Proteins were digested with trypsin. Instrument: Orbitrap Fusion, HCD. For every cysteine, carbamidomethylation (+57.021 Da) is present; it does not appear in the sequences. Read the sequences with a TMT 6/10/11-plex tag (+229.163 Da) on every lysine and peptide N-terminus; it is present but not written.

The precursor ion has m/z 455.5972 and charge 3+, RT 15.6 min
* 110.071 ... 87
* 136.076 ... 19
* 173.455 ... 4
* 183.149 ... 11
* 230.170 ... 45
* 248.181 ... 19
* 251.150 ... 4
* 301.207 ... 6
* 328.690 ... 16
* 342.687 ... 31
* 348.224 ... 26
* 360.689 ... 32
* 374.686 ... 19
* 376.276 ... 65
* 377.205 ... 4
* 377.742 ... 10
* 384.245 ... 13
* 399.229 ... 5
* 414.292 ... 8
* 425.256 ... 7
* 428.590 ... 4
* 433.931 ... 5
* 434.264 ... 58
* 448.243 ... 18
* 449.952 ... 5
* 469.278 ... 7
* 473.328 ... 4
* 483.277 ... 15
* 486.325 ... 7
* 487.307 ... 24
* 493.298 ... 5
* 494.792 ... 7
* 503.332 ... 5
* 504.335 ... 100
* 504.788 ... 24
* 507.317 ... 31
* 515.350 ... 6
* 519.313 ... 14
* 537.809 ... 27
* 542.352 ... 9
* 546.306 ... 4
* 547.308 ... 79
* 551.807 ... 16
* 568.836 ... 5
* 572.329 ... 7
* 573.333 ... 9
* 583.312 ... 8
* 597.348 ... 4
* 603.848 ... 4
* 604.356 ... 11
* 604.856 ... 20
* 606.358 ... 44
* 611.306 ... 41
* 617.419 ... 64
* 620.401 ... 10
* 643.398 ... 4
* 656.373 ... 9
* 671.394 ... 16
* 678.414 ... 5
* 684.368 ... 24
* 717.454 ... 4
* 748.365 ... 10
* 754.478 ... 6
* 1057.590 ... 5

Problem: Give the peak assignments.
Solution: 504.335 [y2], 110.071 [imm H], 547.308 [b3-CH4SO], 376.276 [y1], 617.419 [y3], 434.264 [prec-CH4SO 3+], 230.170 [intact tag], 611.306 [b3], 684.368 [b4-CH4SO], 487.307 [y2-NH3], 374.686 [b4 2+], 136.076 [imm Y], 448.243 [b2], 384.245 [b2-CH4SO], 377.742 [y4 2+], 748.365 [b4], 583.312 [a3], 486.325 [y2-H2O], 494.792 [y6 2+], 754.478 [y4], 377.205 [b1]

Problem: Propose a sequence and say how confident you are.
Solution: M(ox)AYHLQK
Confidence: secure, 99%